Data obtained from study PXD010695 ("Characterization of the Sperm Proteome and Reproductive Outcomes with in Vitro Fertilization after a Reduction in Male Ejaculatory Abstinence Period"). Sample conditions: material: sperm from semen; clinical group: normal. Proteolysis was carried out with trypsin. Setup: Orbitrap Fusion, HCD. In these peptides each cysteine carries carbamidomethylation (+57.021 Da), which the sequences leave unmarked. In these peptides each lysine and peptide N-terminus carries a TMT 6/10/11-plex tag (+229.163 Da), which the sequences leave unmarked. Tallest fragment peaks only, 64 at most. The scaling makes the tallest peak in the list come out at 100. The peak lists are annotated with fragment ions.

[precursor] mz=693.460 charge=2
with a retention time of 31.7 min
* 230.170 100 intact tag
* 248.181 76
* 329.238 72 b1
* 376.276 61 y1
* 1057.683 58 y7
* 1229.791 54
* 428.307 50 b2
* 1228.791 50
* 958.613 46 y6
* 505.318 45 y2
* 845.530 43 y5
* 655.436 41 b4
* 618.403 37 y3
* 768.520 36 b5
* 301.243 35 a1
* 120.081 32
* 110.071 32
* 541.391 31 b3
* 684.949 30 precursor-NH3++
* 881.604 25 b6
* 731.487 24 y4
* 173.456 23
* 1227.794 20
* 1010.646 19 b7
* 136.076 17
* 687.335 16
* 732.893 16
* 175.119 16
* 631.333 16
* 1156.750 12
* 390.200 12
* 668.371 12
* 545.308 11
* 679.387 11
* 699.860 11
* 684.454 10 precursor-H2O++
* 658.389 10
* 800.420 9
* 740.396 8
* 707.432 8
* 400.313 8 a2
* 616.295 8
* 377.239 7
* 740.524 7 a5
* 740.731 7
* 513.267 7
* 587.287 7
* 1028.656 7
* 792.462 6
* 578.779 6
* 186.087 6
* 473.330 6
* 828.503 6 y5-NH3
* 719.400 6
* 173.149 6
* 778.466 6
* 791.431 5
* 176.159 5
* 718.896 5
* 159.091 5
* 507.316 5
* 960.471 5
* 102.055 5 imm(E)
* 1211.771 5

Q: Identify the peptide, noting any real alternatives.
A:
1. VVLNLIEK (near certain, 99%)

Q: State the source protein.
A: Dynein axonemal intermediate chain 7 (DNAI7, Q6TDU7), residues 137 to 144.

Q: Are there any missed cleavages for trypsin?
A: No missed cleavages.

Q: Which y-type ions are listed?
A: y1, y2, y3, y4, y5, y6 and y7.

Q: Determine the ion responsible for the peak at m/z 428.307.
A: The signal at m/z 428.307 is annotated b2: the first 2 residues (VV), charge 1+.